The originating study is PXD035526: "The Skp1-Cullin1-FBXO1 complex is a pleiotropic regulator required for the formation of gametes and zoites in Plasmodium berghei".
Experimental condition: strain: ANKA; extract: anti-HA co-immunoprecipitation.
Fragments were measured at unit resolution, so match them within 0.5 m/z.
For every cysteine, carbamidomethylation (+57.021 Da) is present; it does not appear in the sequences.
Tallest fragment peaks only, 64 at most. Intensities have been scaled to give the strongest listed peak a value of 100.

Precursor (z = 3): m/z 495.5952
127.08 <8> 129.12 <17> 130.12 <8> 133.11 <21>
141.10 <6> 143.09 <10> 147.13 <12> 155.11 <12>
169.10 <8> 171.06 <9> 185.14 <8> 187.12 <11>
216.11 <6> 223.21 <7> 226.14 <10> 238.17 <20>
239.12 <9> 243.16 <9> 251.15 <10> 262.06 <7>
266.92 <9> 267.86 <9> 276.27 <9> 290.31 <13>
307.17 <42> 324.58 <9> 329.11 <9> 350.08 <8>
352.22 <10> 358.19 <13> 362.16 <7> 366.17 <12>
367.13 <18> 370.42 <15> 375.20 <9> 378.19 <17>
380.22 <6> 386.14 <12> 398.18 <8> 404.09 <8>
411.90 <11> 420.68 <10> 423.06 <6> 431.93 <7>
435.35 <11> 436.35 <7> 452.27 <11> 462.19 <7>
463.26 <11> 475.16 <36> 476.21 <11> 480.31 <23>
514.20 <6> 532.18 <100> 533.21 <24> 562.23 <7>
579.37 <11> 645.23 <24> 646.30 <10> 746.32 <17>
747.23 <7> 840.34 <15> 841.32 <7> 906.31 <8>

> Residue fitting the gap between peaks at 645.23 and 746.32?
Difference 101.09, in line with threonine (T) (residue mass 101.05).

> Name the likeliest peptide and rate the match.
KTHIVCTLGPACK (almost certain)

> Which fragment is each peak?
147.13: y(1) | 238.17: y(4)²⁺ | 290.31: b(5)²⁺ | 307.17: y(2) | 350.08: b(3)-NH3 | 367.13: b(3) | 370.42: b(6)²⁺ | 378.19: y(3) | 411.90: b(7)-H2O²⁺ | 420.68: b(7)²⁺ | 452.27: a(4) | 462.19: b(4)-H2O | 475.16: y(4) | 476.21: y(4) M+1 | 480.31: b(4) | 514.20: y(5)-H2O | 532.18: y(5) | 533.21: y(5) M+1 | 562.23: b(5)-NH3 | 579.37: b(5) | 645.23: y(6) | 646.30: y(6) M+1 | 746.32: y(7) | 747.23: y(7) M+1 | 840.34: b(7) | 841.32: b(7) M+1 | 906.31: y(8)